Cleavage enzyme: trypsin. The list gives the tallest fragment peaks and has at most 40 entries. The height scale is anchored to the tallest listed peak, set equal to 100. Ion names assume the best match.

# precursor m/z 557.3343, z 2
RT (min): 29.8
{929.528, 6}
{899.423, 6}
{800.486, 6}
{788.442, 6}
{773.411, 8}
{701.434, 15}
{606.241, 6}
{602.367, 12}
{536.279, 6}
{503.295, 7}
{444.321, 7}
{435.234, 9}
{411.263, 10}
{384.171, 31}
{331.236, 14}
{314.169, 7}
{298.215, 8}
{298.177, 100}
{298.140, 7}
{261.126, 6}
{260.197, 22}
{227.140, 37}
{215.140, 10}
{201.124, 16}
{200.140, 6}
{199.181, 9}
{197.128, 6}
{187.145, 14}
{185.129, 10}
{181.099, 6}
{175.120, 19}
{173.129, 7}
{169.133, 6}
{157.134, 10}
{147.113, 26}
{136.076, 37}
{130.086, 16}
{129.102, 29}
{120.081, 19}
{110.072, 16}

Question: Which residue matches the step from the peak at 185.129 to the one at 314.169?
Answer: The residue mass of glutamate (E) is 129.043, which matches the gap of 129.040.

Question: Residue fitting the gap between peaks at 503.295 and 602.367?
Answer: Difference 99.072, in line with valine (V) (residue mass 99.068).

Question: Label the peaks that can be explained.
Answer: y1 +R 175.12 | y5 503.30 | y6 +V 602.37 | y7 +V 701.43 | y8 +V 800.49 | y9 +E 929.53 | b2 +IA 185.13 | b3 +E 314.17 | a2 157.13

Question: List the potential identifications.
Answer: IAEVVVVSAAR
Assignment confidence: near certain
Other candidates: none

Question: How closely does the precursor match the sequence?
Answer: The calculated m/z comes out at 557.3350, for an error of -1.2 ppm.

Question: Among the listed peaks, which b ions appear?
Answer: b2 and b3.